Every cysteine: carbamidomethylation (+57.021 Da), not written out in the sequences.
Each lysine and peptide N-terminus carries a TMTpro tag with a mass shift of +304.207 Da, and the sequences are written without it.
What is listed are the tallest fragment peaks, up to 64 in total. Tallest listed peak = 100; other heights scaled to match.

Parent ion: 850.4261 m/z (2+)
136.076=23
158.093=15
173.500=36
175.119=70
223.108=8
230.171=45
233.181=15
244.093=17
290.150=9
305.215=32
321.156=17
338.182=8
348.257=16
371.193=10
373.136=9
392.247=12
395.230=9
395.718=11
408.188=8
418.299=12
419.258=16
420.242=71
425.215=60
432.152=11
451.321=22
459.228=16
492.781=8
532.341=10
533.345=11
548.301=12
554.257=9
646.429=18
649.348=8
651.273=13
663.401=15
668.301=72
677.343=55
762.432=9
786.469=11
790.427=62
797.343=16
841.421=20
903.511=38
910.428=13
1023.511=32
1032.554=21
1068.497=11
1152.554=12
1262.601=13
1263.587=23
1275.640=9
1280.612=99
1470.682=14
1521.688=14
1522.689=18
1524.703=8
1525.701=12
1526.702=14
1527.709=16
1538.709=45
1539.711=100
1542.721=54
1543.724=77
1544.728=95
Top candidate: DQELIENESYR
Conf.: confident
Modifications: only the fixed ones
Molecular formula: C66[13C]7H115N17[15N]2O27
Calculated mass: 1698.8385 Da
Share of listed intensity explained: 53%
Taxon: Rattus norvegicus
Order taken from the database: none
Assignments:
136.076=23 [immonium Y]
158.093=15 [y1-NH3]
173.500=36 [?]
175.119=70 [y1]
223.108=8 [?]
230.171=45 [?]
233.181=15 [?]
244.093=17 [EN internal]
290.150=9 [?]
305.215=32 [cleaved tag]
321.156=17 [y2-NH3]
338.182=8 [y2]
348.257=16 [?]
371.193=10 [QEL internal]
373.136=9 [ENE internal]
392.247=12 [a1]
395.230=9 [?]
395.718=11 [?]
408.188=8 [y3-NH3]
418.299=12 [?]
419.258=16 [?]
420.242=71 [b1]
425.215=60 [y3]
432.152=11 [?]
451.321=22 [?]
459.228=16 [?]
492.781=8 [?]
532.341=10 [?]
533.345=11 [?]
548.301=12 [b2]
554.257=9 [y4]
646.429=18 [?]
649.348=8 [a3]
651.273=13 [y5-NH3]
663.401=15 [?]
668.301=72 [y5]
677.343=55 [b3]
762.432=9 [a4]
786.469=11 [?]
790.427=62 [b4]
797.343=16 [y6]
841.421=20 [precursor-H2O++]
903.511=38 [b5]
910.428=13 [y7]
1023.511=32 [y8]
1032.554=21 [b6]
1068.497=11 [?]
1152.554=12 [y9]
1262.601=13 [y10-H2O]
1263.587=23 [y10-NH3]
1275.640=9 [b8]
1280.612=99 [y10]
1470.682=14 [?]
1521.688=14 [?]
1522.689=18 [?]
1524.703=8 [?]
1525.701=12 [?]
1526.702=14 [?]
1527.709=16 [?]
1538.709=45 [?]
1539.711=100 [?]
1542.721=54 [?]
1543.724=77 [?]
1544.728=95 [?]

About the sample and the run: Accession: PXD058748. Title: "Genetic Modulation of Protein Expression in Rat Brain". Source species: Rattus norvegicus. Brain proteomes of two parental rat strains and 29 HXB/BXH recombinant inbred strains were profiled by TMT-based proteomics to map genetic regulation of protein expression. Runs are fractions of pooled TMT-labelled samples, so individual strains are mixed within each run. Sample conditions: material: whole brain. The protease here was trypsin. Precursors were fragmented using HCD; instrument: Orbitrap Fusion.